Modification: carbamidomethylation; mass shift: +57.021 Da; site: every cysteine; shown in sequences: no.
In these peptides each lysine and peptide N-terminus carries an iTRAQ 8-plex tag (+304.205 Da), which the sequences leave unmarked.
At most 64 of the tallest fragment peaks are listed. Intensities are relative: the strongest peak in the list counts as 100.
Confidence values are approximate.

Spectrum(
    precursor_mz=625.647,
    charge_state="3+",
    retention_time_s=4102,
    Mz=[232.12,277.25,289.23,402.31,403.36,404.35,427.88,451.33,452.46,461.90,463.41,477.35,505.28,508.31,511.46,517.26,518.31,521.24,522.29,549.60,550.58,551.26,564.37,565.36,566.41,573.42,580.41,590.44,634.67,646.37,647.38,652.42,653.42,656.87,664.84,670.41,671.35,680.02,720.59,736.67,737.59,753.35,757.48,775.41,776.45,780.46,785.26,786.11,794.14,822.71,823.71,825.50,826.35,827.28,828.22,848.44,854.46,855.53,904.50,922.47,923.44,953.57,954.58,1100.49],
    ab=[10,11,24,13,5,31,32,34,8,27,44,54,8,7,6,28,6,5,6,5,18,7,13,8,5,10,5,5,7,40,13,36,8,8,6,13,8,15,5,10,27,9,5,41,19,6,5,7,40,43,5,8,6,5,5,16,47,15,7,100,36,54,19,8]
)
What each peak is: 922.47 is y8 | 953.57 is b5 | 477.35 is a2 | 854.46 is b4 | 822.71 is b11^2 | 775.41 is y7 | 794.14 is b10^2 | 646.37 is y6 | 652.42 is b3 | 923.44 is y8 M+1 | 427.88 is b4^2 | 404.35 is b1 | 517.26 is y5 | 737.59 is b9^2 | 461.90 is y8^2 | 289.23 is y3 | 776.45 is y7 M+1 | 954.58 is b5 M+1 | 680.02 is b8^2 | 855.53 is b4 M+1 | 647.38 is y6 M+1 | 402.31 is y4 | 736.67 is y12^2 | 232.12 is y2 | 1100.49 is b6 | 505.28 is b2 | 653.42 is b3 M+1 | 904.50 is y8-18 | 511.46 is y9^2 | 518.31 is y5 M+1 | 757.48 is y7-18
Ranking:
1) VTM(ox)W(ox)VFEEDIGGR: highly likely
Mods: oxidation on M3 and oxidation on W4
Cleavages seen: 11 of 12
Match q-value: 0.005
Residues the ladder does not order: G12-R13

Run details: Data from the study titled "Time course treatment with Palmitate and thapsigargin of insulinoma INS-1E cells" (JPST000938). The sample derives from Rattus rattus. Recorded for this sample: material: INS-1E insulinoma cells; strain: INS-1E. Digested with trypsin. MS2 spectra: CID, acquired on LTQ Orbitrap Velos. MS2 resolution: low (0.5 m/z tolerance).